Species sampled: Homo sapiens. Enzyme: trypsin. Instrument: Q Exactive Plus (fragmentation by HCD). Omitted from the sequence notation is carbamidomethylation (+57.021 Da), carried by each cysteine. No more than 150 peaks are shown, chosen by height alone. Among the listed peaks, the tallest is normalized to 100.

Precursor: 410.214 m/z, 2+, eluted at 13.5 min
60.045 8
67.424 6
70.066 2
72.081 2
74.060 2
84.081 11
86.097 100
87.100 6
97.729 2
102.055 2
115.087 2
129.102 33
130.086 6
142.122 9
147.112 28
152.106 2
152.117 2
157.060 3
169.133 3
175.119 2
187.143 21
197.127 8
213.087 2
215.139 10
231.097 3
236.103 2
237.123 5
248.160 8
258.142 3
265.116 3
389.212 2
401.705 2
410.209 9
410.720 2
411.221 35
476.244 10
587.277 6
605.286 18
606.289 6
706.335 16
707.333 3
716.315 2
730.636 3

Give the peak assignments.
- y_1 +K, 147.112
- y_3 +NQ, 389.212
- y_4 +S, 476.244
- y_5 +E, 605.286
- y_6 +T, 706.335
- b_2 +LT, 215.139
- y_1-H2O, 129.102
- y_1-NH3, 130.086
- y_2-NH3, 258.142
- y_5-H2O, 587.277
- b_2-H2O, 197.127
- a_2, 187.143
- prec++, 410.209
- int. TE-H2O, 213.087
- int. TE, 231.097
- imm. S, 60.045
- imm. T, 74.060
- imm. K-NH3, 84.081
- imm. L/I, 86.097
- imm. E, 102.055
- imm. L/I isotope, 87.100
- y_5 isotope, 606.289
- y_6 isotope, 707.333

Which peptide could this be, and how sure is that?
* LTESNQK (99%)

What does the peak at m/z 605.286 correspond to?
The ion at m/z 605.286 is y_5, corresponding to the last 5 residues (ESNQK), charge 1+.

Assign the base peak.
m/z 86.097 corresponds to imm. L/I, i.e. the immonium ion of leucine or isoleucine.